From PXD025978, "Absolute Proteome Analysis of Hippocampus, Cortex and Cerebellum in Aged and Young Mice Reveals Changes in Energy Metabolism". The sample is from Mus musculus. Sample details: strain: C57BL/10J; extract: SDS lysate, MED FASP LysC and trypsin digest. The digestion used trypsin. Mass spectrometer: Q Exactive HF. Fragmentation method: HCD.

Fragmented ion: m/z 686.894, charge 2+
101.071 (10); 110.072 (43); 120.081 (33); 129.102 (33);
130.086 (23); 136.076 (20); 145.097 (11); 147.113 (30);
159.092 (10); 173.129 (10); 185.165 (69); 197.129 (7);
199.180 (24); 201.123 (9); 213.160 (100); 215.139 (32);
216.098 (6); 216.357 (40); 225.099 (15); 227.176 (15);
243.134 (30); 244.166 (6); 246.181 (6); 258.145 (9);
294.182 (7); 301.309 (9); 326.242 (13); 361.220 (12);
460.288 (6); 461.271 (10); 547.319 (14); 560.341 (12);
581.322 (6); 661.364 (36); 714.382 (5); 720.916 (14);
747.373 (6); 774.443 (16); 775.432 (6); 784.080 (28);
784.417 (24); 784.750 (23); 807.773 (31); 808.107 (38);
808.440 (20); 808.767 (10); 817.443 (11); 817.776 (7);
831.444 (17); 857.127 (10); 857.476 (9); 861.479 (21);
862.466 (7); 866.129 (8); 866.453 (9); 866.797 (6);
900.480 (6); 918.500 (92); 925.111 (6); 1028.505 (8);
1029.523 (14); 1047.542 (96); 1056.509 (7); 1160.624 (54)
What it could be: {"VLIEGSINSVRVS": "high, 99%"}
Modified residues: none | Matched intensity: 51% | Backbone bonds with an ion: 9 of 12 | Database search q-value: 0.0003 | Taxon: Mus musculus | Measured neutral mass: 1371.773 Da | Peptide ends: one end was not made by the enzyme | Residues whose order the peaks leave open: V1-L2, R11-S13
Annotated peaks:
101.071 (10) "none"; 110.072 (43) "none"; 120.081 (33) "none"; 129.102 (33) "none";
130.086 (23) "none"; 136.076 (20) "none"; 145.097 (11) "none"; 147.113 (30) "none";
159.092 (10) "none"; 173.129 (10) "int SI-28"; 185.165 (69) "a2"; 197.129 (7) "none";
199.180 (24) "int LI-28"; 201.123 (9) "int SI"; 213.160 (100) "b2"; 215.139 (32) "int IE-28";
216.098 (6) "none"; 216.357 (40) "none"; 225.099 (15) "none"; 227.176 (15) "int LI";
243.134 (30) "int IE"; 244.166 (6) "none"; 246.181 (6) "none"; 258.145 (9) "int GSI";
294.182 (7) "none"; 301.309 (9) "none"; 326.242 (13) "b3"; 361.220 (12) "y3";
460.288 (6) "y4"; 461.271 (10) "none"; 547.319 (14) "y5"; 560.341 (12) "none";
581.322 (6) "none"; 661.364 (36) "y6"; 714.382 (5) "none"; 720.916 (14) "none";
747.373 (6) "none"; 774.443 (16) "y7"; 775.432 (6) "none"; 784.080 (28) "none";
784.417 (24) "none"; 784.750 (23) "none"; 807.773 (31) "none"; 808.107 (38) "none";
808.440 (20) "none"; 808.767 (10) "none"; 817.443 (11) "none"; 817.776 (7) "none";
831.444 (17) "none"; 857.127 (10) "none"; 857.476 (9) "none"; 861.479 (21) "y8";
862.466 (7) "none"; 866.129 (8) "none"; 866.453 (9) "none"; 866.797 (6) "none";
900.480 (6) "none"; 918.500 (92) "y9"; 925.111 (6) "none"; 1028.505 (8) "none";
1029.523 (14) "y10-18"; 1047.542 (96) "y10"; 1056.509 (7) "none"; 1160.624 (54) "y11"